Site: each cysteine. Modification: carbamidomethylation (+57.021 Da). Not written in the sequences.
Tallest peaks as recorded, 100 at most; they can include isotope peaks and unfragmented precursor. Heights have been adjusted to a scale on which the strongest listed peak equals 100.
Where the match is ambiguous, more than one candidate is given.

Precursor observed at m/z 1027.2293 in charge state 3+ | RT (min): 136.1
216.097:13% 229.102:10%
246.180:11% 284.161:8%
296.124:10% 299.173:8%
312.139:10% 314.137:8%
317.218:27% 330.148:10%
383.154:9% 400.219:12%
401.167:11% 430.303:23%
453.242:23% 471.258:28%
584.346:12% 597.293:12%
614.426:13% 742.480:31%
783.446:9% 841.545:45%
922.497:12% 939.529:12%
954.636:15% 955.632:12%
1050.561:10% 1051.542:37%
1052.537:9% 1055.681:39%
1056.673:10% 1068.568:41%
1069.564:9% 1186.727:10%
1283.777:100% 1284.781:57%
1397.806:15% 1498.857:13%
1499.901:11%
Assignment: LANTAIQNLEPSESLTNPMTLVQIALAVK
P(correct): 99%
Modifications: none
Elemental formula: C135H231N35O44S
Theoretical neutral mass: 3078.6635 Da
Measured neutral mass: 3078.666 Da
Fragment annotation:
* 246.180 = y2
* 317.218 = y3
* 430.303 = y4
* 614.426 = y6
* 742.480 = y7
* 841.545 = y8
* 954.636 = y9
* 1055.681 = y10
* 1186.727 = y11
* 1283.777 = y12
* 1397.806 = y13
* 1498.857 = y14
* 299.173 = b3
* 400.219 = b4
* 471.258 = b5
* 584.346 = b6
* 939.529 = b9
* 1068.568 = b10
* 453.242 = b5-H2O
* 922.497 = b9-NH3
* 1050.561 = b10-H2O
* 1051.542 = b10-NH3
* 216.097 = int NT
* 229.102 = int PM
* 296.124 = int EPS-H2O
* 312.139 = int PMT-H2O
* 314.137 = int EPS
* 330.148 = int PMT
* 401.167 = int PSES
* 955.632 = y9 iso1
* 1052.537 = b10-NH3 iso1
* 1069.564 = b10 iso1
* 1284.781 = y12 iso1

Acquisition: This one is from Microbacterium sp. Experimental condition: strain: HG3. The protein sample was treated with trypsin for digestion. Measurements were performed with Q Exactive HF as the instrument.